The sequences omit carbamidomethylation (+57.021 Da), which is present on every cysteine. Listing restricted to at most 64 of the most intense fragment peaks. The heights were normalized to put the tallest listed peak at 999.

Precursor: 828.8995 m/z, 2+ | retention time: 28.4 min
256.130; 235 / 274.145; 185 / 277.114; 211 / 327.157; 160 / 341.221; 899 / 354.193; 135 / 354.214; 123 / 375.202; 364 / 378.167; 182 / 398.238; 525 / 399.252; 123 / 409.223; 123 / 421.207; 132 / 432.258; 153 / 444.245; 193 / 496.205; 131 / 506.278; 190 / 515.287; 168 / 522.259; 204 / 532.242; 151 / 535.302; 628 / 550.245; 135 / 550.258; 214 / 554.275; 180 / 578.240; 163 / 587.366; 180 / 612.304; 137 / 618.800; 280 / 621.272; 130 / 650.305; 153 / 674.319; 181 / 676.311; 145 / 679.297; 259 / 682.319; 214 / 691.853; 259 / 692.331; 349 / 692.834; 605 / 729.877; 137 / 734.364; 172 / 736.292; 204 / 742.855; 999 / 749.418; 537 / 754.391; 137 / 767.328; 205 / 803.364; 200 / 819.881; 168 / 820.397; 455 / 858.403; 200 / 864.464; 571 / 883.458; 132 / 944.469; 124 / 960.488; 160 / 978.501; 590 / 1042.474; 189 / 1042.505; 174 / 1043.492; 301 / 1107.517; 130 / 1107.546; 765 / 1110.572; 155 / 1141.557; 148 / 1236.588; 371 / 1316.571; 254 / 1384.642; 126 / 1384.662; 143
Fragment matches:
y13++: 742.855
y3: 341.221
y10: 1107.546
y5: 535.302
y9: 978.501
y8: 864.464
y7: 749.418
y4: 398.238
precursor-NH3++: 820.397
y11: 1236.588
y12++: 692.331
y11++: 618.800
b6: 679.297
b12: 1316.571
b3-H2O: 256.130
a5: 522.259
b3: 274.145
int TFE: 378.167
y10++: 554.275
precursor-H2O++: 819.881
y9-H2O: 960.488
b5-H2O: 532.242
b5: 550.245
b4: 421.207
b11-H2O++: 621.272
int TLHG: 409.223
Likeliest peptide: TATFEENDTLHGPPK
Confidence: very high
PTMs: none
Chemical formula: C72H109N19O26
Matched intensity: 57%
Backbone bonds with an ion: 10 of 14

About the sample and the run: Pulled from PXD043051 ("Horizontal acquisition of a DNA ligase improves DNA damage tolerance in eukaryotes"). Sample organism: Adineta vaga. Conditions of this sample: material: whole animal soluble protein extract. For digestion, trypsin was used. Recorded on timsTOF Pro.